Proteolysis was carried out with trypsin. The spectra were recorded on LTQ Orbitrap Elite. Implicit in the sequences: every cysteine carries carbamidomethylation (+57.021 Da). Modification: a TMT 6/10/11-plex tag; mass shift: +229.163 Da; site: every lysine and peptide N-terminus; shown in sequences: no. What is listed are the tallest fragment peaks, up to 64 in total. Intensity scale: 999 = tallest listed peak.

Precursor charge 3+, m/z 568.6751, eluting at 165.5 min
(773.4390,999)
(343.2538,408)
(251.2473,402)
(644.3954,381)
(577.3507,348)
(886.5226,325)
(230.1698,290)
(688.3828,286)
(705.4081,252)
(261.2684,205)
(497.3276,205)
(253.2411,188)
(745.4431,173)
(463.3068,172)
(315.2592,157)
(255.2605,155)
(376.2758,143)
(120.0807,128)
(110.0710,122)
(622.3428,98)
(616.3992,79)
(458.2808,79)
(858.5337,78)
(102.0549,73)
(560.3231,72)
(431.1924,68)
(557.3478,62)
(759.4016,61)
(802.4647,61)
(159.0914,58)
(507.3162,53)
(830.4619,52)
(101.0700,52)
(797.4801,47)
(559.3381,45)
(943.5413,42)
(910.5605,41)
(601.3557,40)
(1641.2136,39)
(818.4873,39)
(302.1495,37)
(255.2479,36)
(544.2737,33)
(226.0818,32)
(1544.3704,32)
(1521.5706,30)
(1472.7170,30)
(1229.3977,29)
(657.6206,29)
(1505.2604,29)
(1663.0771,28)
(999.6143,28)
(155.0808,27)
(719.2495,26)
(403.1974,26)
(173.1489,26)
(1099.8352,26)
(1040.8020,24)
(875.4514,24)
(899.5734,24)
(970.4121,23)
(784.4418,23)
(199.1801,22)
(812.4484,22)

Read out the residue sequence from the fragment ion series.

The precursor appears at m/z 568.6751 with charge 3+; its neutral mass is 1703.003 Da.

y series | from C-terminus | start H2O + H+ (19.018):
y1 376.2758: +357.2580 = K(+229.16)
y2 463.3068: +87.0310 = S
y3 577.3507: +114.0439 = N
y4 705.4081: +128.0574 = Q
y5 818.4873: +113.0792 = L/I
How far from the last y ion to MH+? 885.52 = an open gap

b series, N-terminal residue first, counted from a proton (1.007):
b1 343.2538: +342.2465 = L/I with the terminal +229.16
b3 497.3276: +154.0738 = a mass that would fit G + P
b4 644.3954: +147.0678 = F
b5 773.4390: +129.0436 = E
b6 886.5226: +113.0836 = L/I
b7 999.6143: +113.0917 = L/I

Combined: L[154.0738]FELLQNSK. These steps give only the mass of each gap. Any L could be I.

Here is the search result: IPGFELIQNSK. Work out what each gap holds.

PG accounts for the 154.0738 gap (calc. 154.074).
Its calculated mass is 1703.002 Da, and the precursor gives 1703.003.

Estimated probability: 0.99
Interpreted peaks: 101.0700 = imm(Q), 102.0549 = imm(E), 120.0807 = imm(F), 155.0808 = int PG, 230.1698 = intact tag, 302.1495 = int PGF, 315.2592 = a1, 343.2538 = b1, 376.2758 = y1, 431.1924 = int PGFE, 463.3068 = y2, 497.3276 = b3, 544.2737 = int PGFEL, 559.3381 = y3-H2O, 560.3231 = y3-NH3, 577.3507 = y3, 616.3992 = a4, 644.3954 = b4, 688.3828 = y4-NH3, 705.4081 = y4, 745.4431 = a5, 773.4390 = b5, 818.4873 = y5, 886.5226 = b6, 999.6143 = b7
Likely also present: DLVSWIHDMK, 3+, precursor 567.99. Ions: 458.2808 = b2, 507.3162 = y2, 557.3478 = b3, 622.3428 = y3, 759.4016 = y4, 830.4619 = b5, 943.5413 = b6